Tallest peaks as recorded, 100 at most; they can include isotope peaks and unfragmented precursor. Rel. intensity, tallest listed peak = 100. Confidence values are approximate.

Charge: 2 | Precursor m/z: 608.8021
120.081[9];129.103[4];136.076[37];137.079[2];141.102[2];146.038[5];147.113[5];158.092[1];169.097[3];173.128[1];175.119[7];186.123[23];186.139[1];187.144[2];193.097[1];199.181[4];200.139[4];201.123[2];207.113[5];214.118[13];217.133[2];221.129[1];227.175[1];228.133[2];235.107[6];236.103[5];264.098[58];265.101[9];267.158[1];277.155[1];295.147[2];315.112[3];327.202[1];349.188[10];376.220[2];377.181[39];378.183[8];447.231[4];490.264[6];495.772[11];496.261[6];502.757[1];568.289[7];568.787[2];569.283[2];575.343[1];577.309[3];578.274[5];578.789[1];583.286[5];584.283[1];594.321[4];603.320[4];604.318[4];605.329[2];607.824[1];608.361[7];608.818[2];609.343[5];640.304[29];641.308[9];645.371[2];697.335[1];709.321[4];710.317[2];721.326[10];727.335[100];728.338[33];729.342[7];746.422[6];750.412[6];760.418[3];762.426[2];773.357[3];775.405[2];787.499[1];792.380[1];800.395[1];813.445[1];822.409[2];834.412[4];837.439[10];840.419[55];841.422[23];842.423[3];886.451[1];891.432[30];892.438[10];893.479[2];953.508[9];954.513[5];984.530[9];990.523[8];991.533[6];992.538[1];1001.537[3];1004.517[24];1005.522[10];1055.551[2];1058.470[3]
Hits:
1. [+43.0058]-GYLISGSSYAR (very high, 99%)
Mods: carbamylation on the N-terminus
Calculated mass: 1215.5884 Da
Bonds covered: 6 of 10
Organism: Homo sapiens
Neutral mass: 1215.590 Da
Order not shown by the fragments: G1-Y2, S7-A10
Ion assignments: 136.076 = imm Y | 137.079 = imm Y 13C | 158.092 = y1-NH3 | 173.128 = int. IS-CO | 175.119 = y1 | 199.181 = int. LI-CO | 201.123 = int. IS | 207.113 = int. YA-CO | 227.175 = int. LI | 235.107 = int. YA | 236.103 = a2 | 264.098 = b2 | 265.101 = b2 13C | 277.155 = int. YL | 349.188 = a3 | 377.181 = b3 | 378.183 = b3 13C | 490.264 = b4 | 583.286 = y5 | 640.304 = y6 | 641.308 = y6 13C | 709.321 = y7-H2O | 710.317 = y7-H2O 13C | 727.335 = y7 | 728.338 = y7 13C | 729.342 = y7 13C2 | 822.409 = y8-H2O | 840.419 = y8 | 841.422 = y8 13C | 842.423 = y8 13C2 | 953.508 = y9 | 954.513 = y9 13C

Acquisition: Taxon: Homo sapiens. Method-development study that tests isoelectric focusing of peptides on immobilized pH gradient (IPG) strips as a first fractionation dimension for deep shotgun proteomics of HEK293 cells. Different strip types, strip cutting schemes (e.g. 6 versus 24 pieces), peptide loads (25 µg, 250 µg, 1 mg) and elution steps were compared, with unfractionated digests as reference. The sample: run type: fraction series; strain: HEK293; material: cells; fraction: 18. The peptides result from digestion with trypsin. The technique used to fragment the peptides was HCD.